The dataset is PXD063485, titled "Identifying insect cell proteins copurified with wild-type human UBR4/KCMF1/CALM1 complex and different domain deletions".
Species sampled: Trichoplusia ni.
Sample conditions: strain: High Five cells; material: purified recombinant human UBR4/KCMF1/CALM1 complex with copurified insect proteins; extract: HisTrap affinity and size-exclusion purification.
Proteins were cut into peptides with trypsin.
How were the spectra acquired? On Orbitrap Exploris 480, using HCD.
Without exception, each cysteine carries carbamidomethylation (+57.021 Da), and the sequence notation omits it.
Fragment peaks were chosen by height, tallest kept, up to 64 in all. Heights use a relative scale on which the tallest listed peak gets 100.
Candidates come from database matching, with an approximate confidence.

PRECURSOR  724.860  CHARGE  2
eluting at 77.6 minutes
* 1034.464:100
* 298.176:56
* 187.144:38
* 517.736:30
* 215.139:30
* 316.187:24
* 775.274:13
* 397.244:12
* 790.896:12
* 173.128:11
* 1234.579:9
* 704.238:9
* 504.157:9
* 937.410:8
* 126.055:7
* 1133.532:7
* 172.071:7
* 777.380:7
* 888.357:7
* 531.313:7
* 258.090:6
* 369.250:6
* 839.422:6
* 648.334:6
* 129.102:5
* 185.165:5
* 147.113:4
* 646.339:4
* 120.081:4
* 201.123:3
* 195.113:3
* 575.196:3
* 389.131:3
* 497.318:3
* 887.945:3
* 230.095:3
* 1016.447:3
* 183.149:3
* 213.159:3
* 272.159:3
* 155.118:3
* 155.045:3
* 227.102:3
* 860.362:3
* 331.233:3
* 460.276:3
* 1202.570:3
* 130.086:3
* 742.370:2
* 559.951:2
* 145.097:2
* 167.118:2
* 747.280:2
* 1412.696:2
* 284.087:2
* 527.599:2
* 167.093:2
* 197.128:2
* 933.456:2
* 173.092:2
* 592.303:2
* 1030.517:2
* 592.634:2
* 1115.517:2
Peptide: TLTVPCMDAEALK (prob. 99%)
PTMs: only the fixed ones
Formula: C61H105N15O21S2
Share of listed intensity explained: 75%
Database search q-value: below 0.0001
Protein: Large ribosomal subunit protein uL1 (LOC113492909, A0A7E5VDT0)
Annotation: y1-H2O = 129.102, y1-NH3 = 130.086, y1 = 147.113, TV-CO internal = 173.128, a2 = 187.144, b2-H2O = 197.128, TV internal = 201.123, b2 = 215.139, PC-CO internal = 230.095, PC internal = 258.090, b3-H2O = 298.176, b3 = 316.187, y3 = 331.233, PCM internal = 389.131, b4-H2O = 397.244, y4 = 460.276, PCMD internal = 504.157, y9++ = 517.736, y5 = 531.313, PCMDA internal = 575.196, y6 = 646.339, PCMDAE internal = 704.238, y7 = 777.380, y8 = 937.410, y9-H2O = 1016.447, y9 = 1034.464, y10-H2O = 1115.517, y10 = 1133.532, y11 = 1234.579